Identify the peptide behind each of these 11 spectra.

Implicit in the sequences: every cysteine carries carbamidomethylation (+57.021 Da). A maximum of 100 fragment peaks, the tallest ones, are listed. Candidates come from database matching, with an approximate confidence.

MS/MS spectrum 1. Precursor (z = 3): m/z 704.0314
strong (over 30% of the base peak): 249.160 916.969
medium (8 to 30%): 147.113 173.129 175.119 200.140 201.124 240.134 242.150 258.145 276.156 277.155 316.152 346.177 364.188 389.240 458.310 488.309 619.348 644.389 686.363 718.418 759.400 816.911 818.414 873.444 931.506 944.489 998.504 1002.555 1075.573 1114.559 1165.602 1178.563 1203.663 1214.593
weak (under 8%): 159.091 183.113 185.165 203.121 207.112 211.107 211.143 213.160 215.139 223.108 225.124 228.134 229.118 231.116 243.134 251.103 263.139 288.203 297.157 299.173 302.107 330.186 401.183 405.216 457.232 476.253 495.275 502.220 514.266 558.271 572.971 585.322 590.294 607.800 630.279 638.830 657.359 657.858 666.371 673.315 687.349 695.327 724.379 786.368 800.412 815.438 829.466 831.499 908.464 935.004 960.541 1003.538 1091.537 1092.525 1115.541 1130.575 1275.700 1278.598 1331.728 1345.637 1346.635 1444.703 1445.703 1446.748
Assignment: LYSLDADQKDELVMVIEK isolated at M+1
Certainty: firm
Molecular formula: C93H153N21O32S
What each peak is: 147.113 = y1 | 173.129 = internal SL-CO | 183.113 = internal SL-H2O | 185.165 = internal LV-CO | 201.124 = internal SL | 203.121 = internal VM-CO | 213.160 = internal LV | 215.139 = internal EL-CO | 223.108 = internal YS-CO | 225.124 = internal EL-H2O | 229.118 = internal LD | 231.116 = internal VM | 243.134 = internal EL | 249.160 = a2 | 251.103 = internal YS | 258.145 = y2-H2O | 276.156 = y2 | 277.155 = b2 | 316.152 = internal SLD | 330.186 = internal VMV | 346.177 = b3-H2O | 364.188 = b3 | 389.240 = y3 | 457.232 = internal DELV | 488.309 = y4 | 619.348 = y5 | 657.359 = y11-H2O²⁺ | 657.858 = y11-NH3²⁺ | 666.371 = y11²⁺ | 718.418 = y6 | 759.400 = y13²⁺ | 816.911 = y14²⁺ | 831.499 = y7 | 873.444 = y15²⁺ | 908.464 = b16-H2O²⁺ | 916.969 = y16²⁺ | 960.541 = y8 | 998.504 = y17²⁺ | 1075.573 = y9 | 1203.663 = y10 | 1278.598 = b11 | 1331.728 = y11 | 1446.748 = y12

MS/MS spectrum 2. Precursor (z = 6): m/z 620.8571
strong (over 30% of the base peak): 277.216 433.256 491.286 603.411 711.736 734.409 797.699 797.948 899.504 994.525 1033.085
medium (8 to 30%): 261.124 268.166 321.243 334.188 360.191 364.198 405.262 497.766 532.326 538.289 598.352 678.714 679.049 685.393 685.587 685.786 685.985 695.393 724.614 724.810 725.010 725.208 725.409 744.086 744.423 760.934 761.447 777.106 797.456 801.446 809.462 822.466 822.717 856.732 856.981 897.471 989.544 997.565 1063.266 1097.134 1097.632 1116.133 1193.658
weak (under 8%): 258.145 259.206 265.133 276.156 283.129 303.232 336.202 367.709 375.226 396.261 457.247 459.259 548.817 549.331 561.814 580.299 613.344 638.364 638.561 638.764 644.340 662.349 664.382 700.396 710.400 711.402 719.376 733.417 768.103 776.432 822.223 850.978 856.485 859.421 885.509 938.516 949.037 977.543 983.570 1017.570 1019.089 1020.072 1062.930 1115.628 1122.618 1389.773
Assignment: VPVHVPVDRPVPVEVPRPYPVPVAKPYPVYVEK isolated at M+2
Certainty: firm
Molecular formula: C179H277N43O43; Species: Drosophila melanogaster
What each peak is: 258.145 = y2-H2O | 268.166 = internal PVA | 276.156 = y2 | 334.188 = internal PVH | 336.202 = internal VHV | 360.191 = internal YPV | 367.709 = y6²⁺ | 375.226 = y3 | 396.261 = internal PVAK | 405.262 = a4 | 433.256 = b4 | 457.247 = internal PYPV | 459.259 = internal PVYV | 491.286 = b9-H2O²⁺ | 497.766 = y8²⁺ | 532.326 = b5 | 538.289 = y4 | 548.817 = b10²⁺ | 561.814 = y9²⁺ | 598.352 = b11²⁺ | 638.364 = b12-NH3²⁺ | 664.382 = internal PVDRPV | 695.393 = y12²⁺ | 700.396 = y18³⁺ | 710.400 = internal PRPYPV | 711.402 = internal PRPYPV+i | 711.736 = b19³⁺ | 719.376 = internal PYPVYV | 733.417 = y19³⁺ | 734.409 = y6 | 744.086 = b20³⁺ | 744.423 = parent⁵⁺ | 760.934 = b14²⁺ | 776.432 = y20³⁺ | 777.106 = b21³⁺ | 809.462 = b22³⁺ | 897.471 = y7 | 994.525 = y8 | 997.565 = y26³⁺ | 1062.930 = y28³⁺ | 1063.266 = y28³⁺+i | 1115.628 = b20²⁺ | 1116.133 = b20²⁺+i | 1122.618 = y9 | 1193.658 = y10 | 1389.773 = y12

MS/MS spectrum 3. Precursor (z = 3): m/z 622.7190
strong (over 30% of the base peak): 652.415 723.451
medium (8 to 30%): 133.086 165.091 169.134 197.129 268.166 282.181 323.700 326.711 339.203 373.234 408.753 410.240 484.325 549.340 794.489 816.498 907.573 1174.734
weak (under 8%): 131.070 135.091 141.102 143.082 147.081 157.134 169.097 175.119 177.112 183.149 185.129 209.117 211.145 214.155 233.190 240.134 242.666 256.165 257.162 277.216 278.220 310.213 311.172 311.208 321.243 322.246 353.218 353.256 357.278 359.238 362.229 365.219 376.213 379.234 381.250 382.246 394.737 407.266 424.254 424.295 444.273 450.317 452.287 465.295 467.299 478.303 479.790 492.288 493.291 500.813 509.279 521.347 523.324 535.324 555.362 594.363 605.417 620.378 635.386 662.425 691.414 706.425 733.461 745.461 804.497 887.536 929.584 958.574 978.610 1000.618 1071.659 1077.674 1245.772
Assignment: AAPVAPIAPVALAAPAPIVR isolated at M+1
Certainty: firm
Molecular formula: C88H149N23O21; Species: Drosophila melanogaster
What each peak is: 141.102 = internal AP-CO | 143.082 = b2 | 157.134 = internal IA-CO | 169.097 = internal AP | 169.134 = internal PV-CO | 175.119 = y1 | 183.149 = internal PI-CO | 185.129 = internal IA | 197.129 = internal PV | 211.145 = internal PI | 240.134 = b3 | 242.666 = y4²⁺ | 256.165 = internal ALA | 257.162 = y2-NH3 | 268.166 = internal APV | 282.181 = internal API | 310.213 = internal PIV | 311.172 = internal AAPA | 311.208 = a4 | 326.711 = y6²⁺ | 339.203 = b4 | 353.218 = internal APIA | 362.229 = y7²⁺ | 365.219 = internal PVAP | 379.234 = internal PIAP | 381.250 = internal VAPI | 382.246 = a5 | 410.240 = b5 | 452.287 = internal PVALA | 467.299 = y4-NH3 | 478.303 = internal PVAPI | 484.325 = y4 | 523.324 = internal PVALAA | 549.340 = internal PVAPIA | 555.362 = y5 | 620.378 = b7 | 635.386 = y6-NH3 | 652.415 = y6 | 691.414 = b8 | 706.425 = y7-NH3 | 723.451 = y7 | 794.489 = y8 | 887.536 = b10 | 907.573 = y9 | 958.574 = b11 | 978.610 = y10 | 1071.659 = b12 | 1077.674 = y11 | 1174.734 = y12 | 1245.772 = y13

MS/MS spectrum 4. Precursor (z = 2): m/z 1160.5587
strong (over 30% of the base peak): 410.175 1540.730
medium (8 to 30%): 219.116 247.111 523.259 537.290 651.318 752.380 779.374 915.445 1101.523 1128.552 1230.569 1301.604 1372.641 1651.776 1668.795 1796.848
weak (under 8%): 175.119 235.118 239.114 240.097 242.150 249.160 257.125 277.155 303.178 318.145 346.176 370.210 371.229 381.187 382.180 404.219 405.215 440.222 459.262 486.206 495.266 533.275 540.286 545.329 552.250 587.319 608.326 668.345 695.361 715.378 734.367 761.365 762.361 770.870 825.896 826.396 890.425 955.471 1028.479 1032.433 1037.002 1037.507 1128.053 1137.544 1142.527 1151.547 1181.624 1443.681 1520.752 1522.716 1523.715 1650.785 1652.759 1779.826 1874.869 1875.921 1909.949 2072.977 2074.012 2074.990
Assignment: M(ox)VYLQQPAAAEWYGSAPHQR isolated at M+1
Certainty: firm
Molecular formula: C104H151N29O30S; Species: Drosophila melanogaster
What each peak is: 175.119 = y1 | 219.116 = a2 | 235.118 = internal PH | 242.150 = internal LQ | 247.111 = b2 | 249.160 = internal YL-CO | 257.125 = internal QQ | 277.155 = internal YL | 303.178 = y2 | 346.176 = b3-CH4SO | 370.210 = internal LQQ | 382.180 = a3 | 405.215 = internal YLQ | 410.175 = b3 | 459.262 = b4-CH4SO | 495.266 = a4 | 523.259 = b4 | 533.275 = internal YLQQ | 537.290 = y4 | 587.319 = b5-CH4SO | 608.326 = y5 | 651.318 = b5 | 695.361 = y6 | 715.378 = b6-CH4SO | 734.367 = y7-H2O | 752.380 = y7 | 761.365 = b6-H2O | 770.870 = y14²⁺ | 779.374 = b6 | 825.896 = y15-H2O²⁺ | 826.396 = y15-H2O²⁺+i | 915.445 = y8 | 955.471 = y17²⁺ | 1028.479 = y18-NH3²⁺ | 1037.002 = y18²⁺ | 1037.507 = y18²⁺+i | 1101.523 = y9 | 1128.053 = parent-CH4SO²⁺ | 1128.552 = parent-CH4SO²⁺+i | 1151.547 = parent-NH3²⁺ | 1230.569 = y10 | 1301.604 = y11 | 1372.641 = y12 | 1443.681 = y13 | 1522.716 = y14-H2O | 1523.715 = y14-NH3 | 1540.730 = y14 | 1650.785 = y15-H2O | 1651.776 = y15-NH3 | 1668.795 = y15 | 1779.826 = y16-NH3 | 1796.848 = y16 | 1909.949 = y17

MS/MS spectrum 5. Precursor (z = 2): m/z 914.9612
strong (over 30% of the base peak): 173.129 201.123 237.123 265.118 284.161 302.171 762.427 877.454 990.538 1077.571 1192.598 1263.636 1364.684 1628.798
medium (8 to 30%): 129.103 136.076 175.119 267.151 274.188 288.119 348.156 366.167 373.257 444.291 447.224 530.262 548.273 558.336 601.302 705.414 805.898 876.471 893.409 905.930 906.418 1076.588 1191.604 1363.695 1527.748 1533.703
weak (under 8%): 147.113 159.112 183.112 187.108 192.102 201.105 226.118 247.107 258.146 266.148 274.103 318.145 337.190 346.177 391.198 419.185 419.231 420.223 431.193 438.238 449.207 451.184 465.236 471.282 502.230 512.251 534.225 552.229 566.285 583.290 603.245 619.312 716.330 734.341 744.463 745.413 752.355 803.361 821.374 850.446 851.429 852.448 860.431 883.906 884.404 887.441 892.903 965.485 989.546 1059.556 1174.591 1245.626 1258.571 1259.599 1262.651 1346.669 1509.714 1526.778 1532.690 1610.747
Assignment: TVTYTADSIN(deam)GFNAVVR
Certainty: firm
Molecular formula: C80H125N21O28; Precursor mass error: +4.1 ppm; Species: Drosophila melanogaster
What each peak is: 136.076 = imm. Y | 173.129 = a2 | 175.119 = y1 | 183.112 = b2-H2O | 201.123 = b2 | 237.123 = internal TY-CO | 247.107 = internal TY-H2O | 265.118 = internal TY | 274.103 = internal ADS | 274.188 = y2 | 284.161 = b3-H2O | 288.119 = internal TAD | 302.171 = b3 | 348.156 = internal TYT-H2O | 366.167 = internal TYT | 373.257 = y3 | 444.291 = y4 | 447.224 = b4-H2O | 451.184 = internal YTAD | 465.236 = b4 | 548.273 = b5-H2O | 558.336 = y5 | 566.285 = b5 | 619.312 = b6-H2O | 734.341 = b7-H2O | 752.355 = b7 | 762.427 = y7 | 805.898 = y15-H2O²⁺ | 821.374 = b8-H2O | 860.431 = y8-NH3 | 877.454 = y8 | 990.538 = y9 | 1059.556 = y10-H2O | 1077.571 = y10 | 1174.591 = y11-H2O | 1192.598 = y11 | 1245.626 = y12-H2O | 1263.636 = y12 | 1346.669 = y13-H2O | 1364.684 = y13 | 1527.748 = y14 | 1628.798 = y15

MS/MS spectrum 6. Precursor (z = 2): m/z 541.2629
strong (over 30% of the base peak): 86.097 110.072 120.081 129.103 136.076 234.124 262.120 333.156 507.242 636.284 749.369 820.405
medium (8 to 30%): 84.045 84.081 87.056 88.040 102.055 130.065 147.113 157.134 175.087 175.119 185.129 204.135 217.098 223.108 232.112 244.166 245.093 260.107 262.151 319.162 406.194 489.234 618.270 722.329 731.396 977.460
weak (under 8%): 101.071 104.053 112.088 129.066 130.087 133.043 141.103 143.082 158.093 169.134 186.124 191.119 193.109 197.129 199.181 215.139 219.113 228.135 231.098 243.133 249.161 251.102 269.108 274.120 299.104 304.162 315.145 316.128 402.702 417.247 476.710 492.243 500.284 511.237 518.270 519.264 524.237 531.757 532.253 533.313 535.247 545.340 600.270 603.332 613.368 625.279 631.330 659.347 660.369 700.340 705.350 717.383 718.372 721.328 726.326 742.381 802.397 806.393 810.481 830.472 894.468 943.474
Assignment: NFALETSDGK
Certainty: firm
Molecular formula: C46H72N12O18; Precursor mass error: +2.3 ppm; Species: Drosophila melanogaster; Peptide ends: one end was not made by the enzyme
What each peak is: 84.045 = imm. E-H2O | 84.081 = imm. K-NH3 | 86.097 = imm. L/I | 87.056 = a1 | 88.040 = imm. D | 102.055 = imm. E | 120.081 = imm. F | 129.103 = y1-H2O | 130.087 = y1-NH3 | 147.113 = y1 | 157.134 = internal AL-CO | 185.129 = internal AL | 186.124 = y2-H2O | 191.119 = internal FA-CO | 204.135 = y2 | 215.139 = internal LE-CO | 219.113 = internal FA | 231.098 = internal ET | 234.124 = a2 | 243.133 = internal LE | 245.093 = b2-NH3 | 262.120 = b2 | 315.145 = b3-H2O | 316.128 = b3-NH3 | 319.162 = y3 | 333.156 = b3 | 406.194 = y4 | 489.234 = y5-H2O | 507.242 = y5 | 532.253 = parent-H2O²⁺ | 618.270 = y6-H2O | 636.284 = y6 | 749.369 = y7 | 802.397 = y8-H2O | 820.405 = y8

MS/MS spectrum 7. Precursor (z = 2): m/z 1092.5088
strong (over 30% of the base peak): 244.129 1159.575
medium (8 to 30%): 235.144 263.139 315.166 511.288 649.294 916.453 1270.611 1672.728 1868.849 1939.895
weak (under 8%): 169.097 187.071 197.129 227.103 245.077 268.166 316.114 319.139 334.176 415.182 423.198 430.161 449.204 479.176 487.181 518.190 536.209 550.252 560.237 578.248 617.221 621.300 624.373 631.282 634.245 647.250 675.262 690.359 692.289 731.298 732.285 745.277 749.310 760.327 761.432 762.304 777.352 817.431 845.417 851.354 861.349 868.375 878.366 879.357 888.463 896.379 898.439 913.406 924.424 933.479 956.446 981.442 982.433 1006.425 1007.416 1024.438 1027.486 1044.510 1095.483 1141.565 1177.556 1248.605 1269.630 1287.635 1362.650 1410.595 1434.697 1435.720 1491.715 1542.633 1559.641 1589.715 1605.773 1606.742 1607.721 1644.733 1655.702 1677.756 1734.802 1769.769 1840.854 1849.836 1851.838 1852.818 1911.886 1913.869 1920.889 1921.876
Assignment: YVADENGFQPEGDHLPVAPQ isolated at M+1
Certainty: firm
Molecular formula: C97H139N25O33
What each peak is: 169.097 = internal AP | 187.071 = internal AD | 197.129 = internal PV | 227.103 = y2-NH3 | 235.144 = a2 | 244.129 = y2 | 245.077 = internal DE | 263.139 = b2 | 268.166 = internal PVA | 315.166 = y3 | 316.114 = internal ADE | 319.139 = internal NGF | 334.176 = b3 | 415.182 = internal VADE | 423.198 = internal GDHL | 449.204 = b4 | 511.288 = y5 | 536.209 = internal PEGDH | 550.252 = a5 | 560.237 = b5-H2O | 578.248 = b5 | 624.373 = y6 | 649.294 = internal PEGDHL | 675.262 = b6-NH3 | 692.289 = b6 | 731.298 = b7-H2O | 732.285 = b7-NH3 | 749.310 = b7 | 761.432 = y7 | 878.366 = b8-H2O | 879.357 = b8-NH3 | 896.379 = b8 | 916.453 = y9-NH3 | 933.479 = y9 | 1006.425 = b9-H2O | 1007.416 = b9-NH3 | 1024.438 = b9 | 1044.510 = y10-H2O | 1141.565 = y11-H2O | 1159.575 = y11 | 1269.630 = y12-H2O | 1270.611 = y12-NH3 | 1287.635 = y12 | 1434.697 = y13 | 1491.715 = y14 | 1559.641 = b14 | 1605.773 = y15 | 1644.733 = a15 | 1655.702 = b15-NH3 | 1672.728 = b15 | 1734.802 = y16 | 1769.769 = b16 | 1840.854 = a17 | 1849.836 = y17 | 1868.849 = b17 | 1911.886 = a18 | 1920.889 = y18 | 1921.876 = b18-H2O | 1939.895 = b18

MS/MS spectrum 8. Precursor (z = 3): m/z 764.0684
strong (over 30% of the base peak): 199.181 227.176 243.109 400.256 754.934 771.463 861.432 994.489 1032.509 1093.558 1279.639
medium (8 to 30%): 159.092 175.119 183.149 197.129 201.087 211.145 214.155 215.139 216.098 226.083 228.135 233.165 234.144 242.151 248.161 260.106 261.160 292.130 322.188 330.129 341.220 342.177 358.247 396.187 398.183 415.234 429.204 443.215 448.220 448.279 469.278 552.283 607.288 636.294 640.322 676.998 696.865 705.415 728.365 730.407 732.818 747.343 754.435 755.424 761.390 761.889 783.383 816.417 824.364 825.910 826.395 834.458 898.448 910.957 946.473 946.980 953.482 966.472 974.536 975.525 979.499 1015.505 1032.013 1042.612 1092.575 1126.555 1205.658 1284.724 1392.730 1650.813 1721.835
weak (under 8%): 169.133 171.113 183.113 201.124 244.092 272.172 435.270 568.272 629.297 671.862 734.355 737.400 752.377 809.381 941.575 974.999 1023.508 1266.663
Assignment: LINQVAEEIWVCEKETVTK isolated at M+1
Certainty: firm
Molecular formula: C101H165N25O33S
What each peak is: 159.092 = imm. W | 199.181 = a2 | 227.176 = b2 | 248.161 = y2 | 330.129 = internal AEE | 341.220 = b3 | 342.177 = internal NQV | 443.215 = internal AEEI | 448.279 = y4 | 469.278 = b4 | 640.322 = y10²⁺ | 696.865 = y11²⁺ | 705.415 = y6 | 752.377 = y12-H2O²⁺ | 761.390 = y12²⁺ | 761.889 = y12²⁺+i | 825.910 = y13²⁺ | 834.458 = y7 | 861.432 = y14²⁺ | 910.957 = y15²⁺ | 966.472 = y16-NH3²⁺ | 974.999 = y16²⁺ | 994.489 = y8 | 1023.508 = y17-NH3²⁺ | 1032.013 = y17²⁺ | 1032.509 = y17²⁺+i | 1093.558 = y9 | 1279.639 = y10 | 1392.730 = y11 | 1650.813 = y13 | 1721.835 = y14

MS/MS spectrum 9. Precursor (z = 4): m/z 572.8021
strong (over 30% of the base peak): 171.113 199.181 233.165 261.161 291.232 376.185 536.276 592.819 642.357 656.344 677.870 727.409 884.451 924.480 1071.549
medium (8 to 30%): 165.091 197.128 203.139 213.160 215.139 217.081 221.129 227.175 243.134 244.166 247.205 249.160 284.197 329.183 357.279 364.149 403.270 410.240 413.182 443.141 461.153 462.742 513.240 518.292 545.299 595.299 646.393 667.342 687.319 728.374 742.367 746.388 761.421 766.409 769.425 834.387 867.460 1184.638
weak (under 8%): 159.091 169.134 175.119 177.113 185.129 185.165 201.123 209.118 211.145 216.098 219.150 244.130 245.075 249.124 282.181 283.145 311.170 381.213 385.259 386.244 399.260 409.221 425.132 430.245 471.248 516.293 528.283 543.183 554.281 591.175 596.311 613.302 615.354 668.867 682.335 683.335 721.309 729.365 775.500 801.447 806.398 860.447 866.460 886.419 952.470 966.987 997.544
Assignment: IIEDTDFVAVLFYDKDQKK isolated at M+1
Certainty: firm
Molecular formula: C106H163N23O33; Species: Drosophila melanogaster
What each peak is: 199.181 = a2 | 227.175 = b2 | 284.197 = internal AVL | 364.149 = internal TDF | 381.213 = y6²⁺ | 385.259 = y3-H2O | 386.244 = y3-NH3 | 403.270 = y3 | 461.153 = internal EDTD | 462.742 = y7²⁺ | 471.248 = b4 | 518.292 = y4 | 536.276 = y8²⁺ | 554.281 = b5-H2O | 592.819 = y9²⁺ | 642.357 = y10²⁺ | 646.393 = y5 | 668.867 = y11-H2O²⁺ | 677.870 = y11²⁺ | 687.319 = b6 | 727.409 = y12²⁺ | 761.421 = y6 | 806.398 = a7 | 834.387 = b7 | 924.480 = y7 | 1071.549 = y8 | 1184.638 = y9

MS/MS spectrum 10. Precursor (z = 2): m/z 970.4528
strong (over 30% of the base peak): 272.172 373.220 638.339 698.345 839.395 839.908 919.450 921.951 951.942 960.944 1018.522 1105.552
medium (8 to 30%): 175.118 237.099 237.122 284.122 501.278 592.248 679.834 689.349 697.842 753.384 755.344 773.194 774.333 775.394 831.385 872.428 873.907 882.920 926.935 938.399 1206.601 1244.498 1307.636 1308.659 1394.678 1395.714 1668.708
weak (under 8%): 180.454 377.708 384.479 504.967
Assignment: SSSPADSTTSVGSHHQTPR isolated at M+1
Certainty: firm
Molecular formula: C77H123N27O32
What each peak is: 175.118 = y1 | 272.172 = y2 | 284.122 = internal PAD | 373.220 = y3 | 501.278 = y4 | 638.339 = y5 | 697.842 = y13²⁺ | 698.345 = y13²⁺+i | 775.394 = y6 | 839.395 = y16²⁺ | 873.907 = y17-H2O²⁺ | 882.920 = y17²⁺ | 919.450 = y8 | 960.944 = parent-H2O²⁺ | 1018.522 = y9 | 1105.552 = y10 | 1206.601 = y11 | 1307.636 = y12 | 1394.678 = y13

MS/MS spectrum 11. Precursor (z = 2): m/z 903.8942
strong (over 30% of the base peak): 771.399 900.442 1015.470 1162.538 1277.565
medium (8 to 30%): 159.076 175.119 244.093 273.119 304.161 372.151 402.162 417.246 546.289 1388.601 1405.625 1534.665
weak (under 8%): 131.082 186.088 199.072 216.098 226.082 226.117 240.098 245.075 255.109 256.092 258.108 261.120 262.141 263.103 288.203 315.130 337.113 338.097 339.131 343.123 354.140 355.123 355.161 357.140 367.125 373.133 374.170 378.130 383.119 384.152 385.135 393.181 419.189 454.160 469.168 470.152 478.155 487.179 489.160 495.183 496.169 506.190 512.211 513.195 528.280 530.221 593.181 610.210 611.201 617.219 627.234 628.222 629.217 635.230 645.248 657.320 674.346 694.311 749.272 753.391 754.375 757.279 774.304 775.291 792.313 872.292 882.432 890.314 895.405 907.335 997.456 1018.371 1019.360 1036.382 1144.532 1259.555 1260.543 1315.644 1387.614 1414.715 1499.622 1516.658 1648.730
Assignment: SANEQDFDEPQELER
Certainty: firm
Molecular formula: C74H111N21O32; Precursor mass error: +1.9 ppm; Peptide ends: one end was not made by the enzyme
What each peak is: 131.082 = a2 | 159.076 = b2 | 175.119 = y1 | 186.088 = internal AN | 216.098 = internal NE-CO | 226.082 = internal NE-H2O | 226.117 = internal PQ | 240.098 = internal EQ-H2O | 244.093 = internal NE | 245.075 = internal DE | 255.109 = b3-H2O | 256.092 = b3-NH3 | 258.108 = internal EQ | 263.103 = internal DF | 273.119 = b3 | 304.161 = y2 | 315.130 = internal ANE | 354.140 = internal NEQ-H2O | 355.123 = internal EQD-H2O | 355.161 = internal EPQ | 372.151 = internal NEQ | 373.133 = internal EQD | 374.170 = a4 | 378.130 = internal DFD | 384.152 = b4-H2O | 385.135 = b4-NH3 | 402.162 = b4 | 417.246 = y3 | 487.179 = internal NEQD | 506.190 = internal QDFD | 512.211 = b5-H2O | 513.195 = b5-NH3 | 528.280 = y4-H2O | 530.221 = b5 | 546.289 = y4 | 627.234 = b6-H2O | 628.222 = b6-NH3 | 645.248 = b6 | 657.320 = y5-NH3 | 674.346 = y5 | 694.311 = y11-H2O²⁺ | 753.391 = y6-H2O | 754.375 = y6-NH3 | 771.399 = y6 | 774.304 = b7-H2O | 775.291 = b7-NH3 | 792.313 = b7 | 882.432 = y7-H2O | 890.314 = b8-NH3 | 900.442 = y7 | 907.335 = b8 | 997.456 = y8-H2O | 1015.470 = y8 | 1018.371 = b9-H2O | 1019.360 = b9-NH3 | 1036.382 = b9 | 1144.532 = y9-H2O | 1162.538 = y9 | 1259.555 = y10-H2O | 1260.543 = y10-NH3 | 1277.565 = y10 | 1387.614 = y11-H2O | 1388.601 = y11-NH3 | 1405.625 = y11 | 1516.658 = y12-H2O | 1534.665 = y12

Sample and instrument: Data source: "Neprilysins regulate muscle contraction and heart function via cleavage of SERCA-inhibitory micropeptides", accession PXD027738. Sample source (organism): Drosophila melanogaster. Recorded for this sample: material: third instar larvae; genotype: mef2-Gal4 > UAS-Nep4A::roGFP (muscle overexpression of GFP-tagged Nep4); treatment: bait: Nep4A::roGFP; extract: anti-GFP pull-down, on-bead tryptic digest. Peptides were generated by digestion with trypsin. The mass spectrometer was Q Exactive.